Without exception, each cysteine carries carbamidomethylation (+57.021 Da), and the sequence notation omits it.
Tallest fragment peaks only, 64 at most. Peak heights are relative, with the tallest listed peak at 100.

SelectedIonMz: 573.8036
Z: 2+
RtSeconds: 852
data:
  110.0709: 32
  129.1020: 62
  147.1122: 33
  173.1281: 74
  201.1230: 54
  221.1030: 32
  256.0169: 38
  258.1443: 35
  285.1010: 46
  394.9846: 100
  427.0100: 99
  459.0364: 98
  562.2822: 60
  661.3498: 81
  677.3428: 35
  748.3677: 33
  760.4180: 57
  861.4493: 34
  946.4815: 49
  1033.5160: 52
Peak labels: 147.1122 -> y1+ +K, 562.2822 -> y5+, 661.3498 -> y6+ +V, 760.4180 -> y7+ +V, 946.4815 -> y9+ +GE, 1033.5160 -> y10+ +S, 201.1230 -> b2+ +LS, 258.1443 -> b3+ +G, 129.1020 -> y1-H2O+, 173.1281 -> a2+
Proposed peptide: LSGEVVSAEQK (99%)
Mods: none
Theoretical neutral mass: 1145.5928 Da
Intensity explained: 50%
Cleavages seen: 7 of 10
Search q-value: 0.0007
Order not fixed by the main ion series: S7-Q10

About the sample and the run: Sample details: material: biological traces on historical clothing; extract: SDS-PAGE single band, trypsin digest. Peptides were generated by digestion with trypsin. What were the spectra measured on? Orbitrap Astral.